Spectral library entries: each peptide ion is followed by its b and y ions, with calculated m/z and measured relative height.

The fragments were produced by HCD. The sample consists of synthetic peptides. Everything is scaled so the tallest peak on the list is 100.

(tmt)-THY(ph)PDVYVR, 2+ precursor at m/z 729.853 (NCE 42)
175.119(75) [y(1)] 274.187(15) [y(2)] 331.218(31) [b(1)] 404.683(2) [b(4) 2+]
437.251(20) [y(3)] 462.197(72) [b(5) 2+] 468.277(42) [b(2)] 511.731(9) [b(6) 2+]
536.319(100) [y(4)] 564.747(4) [y(8) 2+] 593.263(1) [b(7) 2+] 651.346(3) [y(5)]
711.306(18) [b(3)] 748.399(33) [y(6)] 923.386(15) [b(5)] 991.428(7) [y(7)]
1022.455(4) [b(6)] 1128.487(5) [y(8)]

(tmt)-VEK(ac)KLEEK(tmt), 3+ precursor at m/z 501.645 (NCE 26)
374.226(4) [y(4) 2+] 376.276(41) [y(1)] 378.744(96) [b(4) 2+] 435.287(35) [b(5) 2+]
458.281(5) [b(2)] 499.808(41) [b(6) 2+] 505.318(100) [y(2)] 564.329(7) [b(7) 2+]
628.387(2) [b(3)] 634.361(52) [y(3)] 747.445(28) [y(4)] 756.482(3) [b(4)]

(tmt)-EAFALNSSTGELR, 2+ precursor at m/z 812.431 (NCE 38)
175.119(76) [y(1)] 288.203(98) [y(2)] 359.213(100) [b(1)] 430.250(76) [b(2)]
474.267(14) [y(4)] 575.315(10) [y(5)] 577.318(70) [b(3)] 648.355(87) [b(4)]
662.347(14) [y(6)] 749.379(16) [y(7)] 761.440(55) [b(5)] 863.422(24) [y(8)]
875.482(29) [b(6)] 962.514(17) [b(7)] 976.506(25) [y(9)] 1047.543(33) [y(10)]
1049.547(8) [b(8)] 1150.594(4) [b(9)] 1194.611(27) [y(11)] 1207.616(6) [b(10)]
1265.648(45) [y(12)] 1336.658(16) [b(11)] 1449.742(16) [b(12)]

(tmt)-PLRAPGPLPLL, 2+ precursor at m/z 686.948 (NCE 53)
132.102(7) [y(1)] 245.186(60) [y(2)] 327.223(12) [b(1)] 342.239(45) [y(3)]
382.753(15) [b(5) 2+] 411.263(65) [b(6) 2+] 440.307(100) [b(2)] 459.790(63) [b(7) 2+]
467.298(7) [y(9) 2+] 516.332(5) [b(8) 2+] 596.408(68) [b(3)] 621.400(5) [b(10) 2+]
667.445(15) [b(4)] 706.450(7) [y(7)] 764.498(10) [b(5)] 821.519(50) [b(6)]
918.572(12) [b(7)]